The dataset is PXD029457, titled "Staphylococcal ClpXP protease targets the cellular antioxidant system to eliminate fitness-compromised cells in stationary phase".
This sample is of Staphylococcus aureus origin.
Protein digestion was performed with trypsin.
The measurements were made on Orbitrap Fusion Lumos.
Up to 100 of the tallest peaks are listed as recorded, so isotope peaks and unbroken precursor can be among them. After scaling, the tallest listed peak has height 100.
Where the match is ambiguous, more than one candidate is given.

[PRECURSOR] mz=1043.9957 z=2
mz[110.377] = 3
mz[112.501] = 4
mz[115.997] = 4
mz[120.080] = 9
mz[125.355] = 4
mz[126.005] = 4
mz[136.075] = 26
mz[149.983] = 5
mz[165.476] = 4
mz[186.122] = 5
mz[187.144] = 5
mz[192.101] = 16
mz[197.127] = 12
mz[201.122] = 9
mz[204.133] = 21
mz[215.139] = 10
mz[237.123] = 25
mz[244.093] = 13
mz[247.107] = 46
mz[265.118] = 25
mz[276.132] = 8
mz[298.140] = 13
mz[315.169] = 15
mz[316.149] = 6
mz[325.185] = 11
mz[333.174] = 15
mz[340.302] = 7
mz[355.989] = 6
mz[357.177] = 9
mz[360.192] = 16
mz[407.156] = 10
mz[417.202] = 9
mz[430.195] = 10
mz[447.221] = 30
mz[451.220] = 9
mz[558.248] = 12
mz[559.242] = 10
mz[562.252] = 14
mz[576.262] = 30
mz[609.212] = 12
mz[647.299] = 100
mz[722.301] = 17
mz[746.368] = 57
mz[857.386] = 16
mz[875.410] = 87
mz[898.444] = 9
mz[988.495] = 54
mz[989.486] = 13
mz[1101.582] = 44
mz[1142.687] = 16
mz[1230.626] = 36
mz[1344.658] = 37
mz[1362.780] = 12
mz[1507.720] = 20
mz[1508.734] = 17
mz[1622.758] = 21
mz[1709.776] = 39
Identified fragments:
136.08,immonium Y
186.12,y2-H2O
187.14,internal TL-CO
197.13,internal TL-H2O
201.12,internal LS
204.13,y2
215.14,internal TL
237.12,a2
244.09,internal NE
247.11,b2-H2O
265.12,b2
315.17,y3-H2O
316.15,y3-NH3
333.17,y3
357.18,internal NEL
360.19,b3-H2O
407.16,internal YNE
430.20,y4-NH3
447.22,y4
558.25,y5-H2O
559.24,y5-NH3
562.25,b5-H2O
576.26,y5
647.30,y6
746.37,y7
857.39,y8-H2O
875.41,y8
988.50,y9
1101.58,y10
1230.63,y11
1344.66,y12
1507.72,y13
1508.73,y13 iso1
1622.76,y14
1709.78,y15
Candidate: YTLSDYNELIEVAENEGK
Conf.: near certain, 99%
PTMs: none; Molecular formula: C91H139N21O35; Monoisotopic mass: 2085.9742 Da; Mass error: +1.2 ppm; Explained intensity: 82%; From protein: Orotate phosphoribosyltransferase (pyrE, P65916); Protein positions: 169-186; Measured neutral mass: 2085.977 Da; Peptide ends: one end was not made by the enzyme